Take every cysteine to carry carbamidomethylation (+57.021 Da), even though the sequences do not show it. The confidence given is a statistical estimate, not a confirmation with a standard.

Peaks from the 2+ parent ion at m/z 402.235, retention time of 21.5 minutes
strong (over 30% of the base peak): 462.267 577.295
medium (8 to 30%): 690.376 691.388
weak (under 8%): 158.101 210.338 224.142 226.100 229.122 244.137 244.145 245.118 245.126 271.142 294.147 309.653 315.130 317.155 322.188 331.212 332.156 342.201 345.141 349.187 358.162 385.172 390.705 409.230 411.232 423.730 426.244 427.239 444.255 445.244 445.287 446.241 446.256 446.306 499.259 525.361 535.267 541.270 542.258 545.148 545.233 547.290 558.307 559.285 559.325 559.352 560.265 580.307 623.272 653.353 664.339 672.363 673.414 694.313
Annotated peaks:
349.187  y3 +SSR
462.267  y4 +L
577.295  y5 +D
690.376  y6 +I
342.201  b3 +IID
244.137  y2-H2O
245.126  y2-NH3
332.156  y3-NH3
444.255  y4-H2O
445.244  y4-NH3
559.285  y5-H2O
560.265  y5-NH3
672.363  y6-H2O
First choice: IIDLSSR (prob. 0.99)
Monoisotopic mass: 802.4549 Da; Matched intensity: 69%; Species: Brucella abortus; Observed mass: 802.455 Da; Order taken from the database: S5-R7

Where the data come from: Organism(s): Brucella abortus. Conditions of this sample: material: cell lysate; extract: Strep-tag affinity pull-down of MpcA (MagStrep XT beads). Digestion: trypsin. Instrument = timsTOF Pro.